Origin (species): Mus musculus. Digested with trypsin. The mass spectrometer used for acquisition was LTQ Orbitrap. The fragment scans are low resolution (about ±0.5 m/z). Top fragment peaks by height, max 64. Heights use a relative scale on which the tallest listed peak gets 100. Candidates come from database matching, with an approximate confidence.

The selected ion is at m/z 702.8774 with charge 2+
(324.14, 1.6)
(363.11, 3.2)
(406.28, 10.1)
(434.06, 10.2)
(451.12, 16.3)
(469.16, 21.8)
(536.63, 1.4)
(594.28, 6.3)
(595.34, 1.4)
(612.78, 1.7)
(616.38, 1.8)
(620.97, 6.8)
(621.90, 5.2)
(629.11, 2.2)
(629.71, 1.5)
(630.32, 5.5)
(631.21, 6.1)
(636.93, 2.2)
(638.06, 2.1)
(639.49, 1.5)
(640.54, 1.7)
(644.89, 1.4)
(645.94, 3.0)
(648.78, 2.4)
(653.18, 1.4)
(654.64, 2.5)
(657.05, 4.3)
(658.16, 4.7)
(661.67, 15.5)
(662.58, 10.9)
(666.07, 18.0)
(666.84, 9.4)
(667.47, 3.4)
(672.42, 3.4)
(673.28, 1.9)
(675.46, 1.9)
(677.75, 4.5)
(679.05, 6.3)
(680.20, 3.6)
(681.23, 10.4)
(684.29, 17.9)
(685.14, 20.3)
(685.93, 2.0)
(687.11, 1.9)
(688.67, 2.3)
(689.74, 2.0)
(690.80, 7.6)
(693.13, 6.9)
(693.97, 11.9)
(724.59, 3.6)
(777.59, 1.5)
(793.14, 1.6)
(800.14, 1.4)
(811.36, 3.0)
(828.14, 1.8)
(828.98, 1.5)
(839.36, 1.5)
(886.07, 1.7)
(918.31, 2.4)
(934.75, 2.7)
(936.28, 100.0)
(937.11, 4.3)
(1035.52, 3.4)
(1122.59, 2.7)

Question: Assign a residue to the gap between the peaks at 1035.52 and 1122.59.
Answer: Taking the difference yields 87.07, in agreement with serine (S), residue mass 87.03.

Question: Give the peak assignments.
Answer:
- y6, 594.28
- y7 +S, 681.23
- y10 +PSA, 936.28
- y11 +V, 1035.52
- y12 +S, 1122.59
- y14++ +PA, 645.94
- b6, 469.16
- b10, 811.36
- y10-H2O, 918.31
- b6-H2O, 451.12
- precursor-H2O++, 693.97
- y6 13C, 595.34
- y10 13C, 937.11

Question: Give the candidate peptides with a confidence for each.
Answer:
  GGPASVPSASPGTSVK(+6.02), probability 99%